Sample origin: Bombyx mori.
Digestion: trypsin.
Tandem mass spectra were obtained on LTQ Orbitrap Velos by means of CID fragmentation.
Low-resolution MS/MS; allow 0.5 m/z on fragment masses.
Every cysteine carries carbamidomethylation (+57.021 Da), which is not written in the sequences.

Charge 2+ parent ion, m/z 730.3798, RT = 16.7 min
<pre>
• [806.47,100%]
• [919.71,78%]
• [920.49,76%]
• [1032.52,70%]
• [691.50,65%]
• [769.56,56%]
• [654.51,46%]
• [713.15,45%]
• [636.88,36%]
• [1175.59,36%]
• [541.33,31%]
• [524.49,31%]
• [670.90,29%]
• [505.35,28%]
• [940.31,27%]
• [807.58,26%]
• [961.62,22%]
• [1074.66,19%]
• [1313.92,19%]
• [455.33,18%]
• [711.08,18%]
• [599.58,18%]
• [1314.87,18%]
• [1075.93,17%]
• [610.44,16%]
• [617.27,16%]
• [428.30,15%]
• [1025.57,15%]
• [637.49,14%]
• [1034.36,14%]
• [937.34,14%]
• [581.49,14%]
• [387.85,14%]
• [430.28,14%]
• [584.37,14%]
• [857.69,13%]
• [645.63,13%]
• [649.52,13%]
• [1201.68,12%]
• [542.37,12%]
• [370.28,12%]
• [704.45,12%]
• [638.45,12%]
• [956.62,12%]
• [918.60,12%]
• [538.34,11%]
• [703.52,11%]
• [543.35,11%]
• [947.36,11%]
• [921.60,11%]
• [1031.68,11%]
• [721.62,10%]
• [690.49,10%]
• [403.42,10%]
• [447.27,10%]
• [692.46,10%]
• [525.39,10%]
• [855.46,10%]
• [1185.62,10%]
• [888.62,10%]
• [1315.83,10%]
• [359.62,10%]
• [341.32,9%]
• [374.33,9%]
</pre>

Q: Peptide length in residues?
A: Peptide length = 13 residues.

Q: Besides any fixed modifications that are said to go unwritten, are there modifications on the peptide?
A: The answer is no.

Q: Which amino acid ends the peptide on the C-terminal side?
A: K, lysine.

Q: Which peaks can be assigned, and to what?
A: 374.33 -> y_3 +NIK | 505.35 -> y_4 +M | 691.50 -> y_6 +GE | 806.47 -> y_7 +D | 919.71 -> y_8 +L | 1032.52 -> y_9 +L | 428.30 -> b_4 | 541.33 -> b_5 +L | 654.51 -> b_6 +L | 769.56 -> b_7 +D | 637.49 -> b_6-NH3 | 721.62 -> precursor-H2O²⁺ | 542.37 -> b_5+i | 692.46 -> y_6+i | 807.58 -> y_7+i

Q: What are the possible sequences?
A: AENLLLDGEMNIK
Probability: 99%
Alternative assignments: none found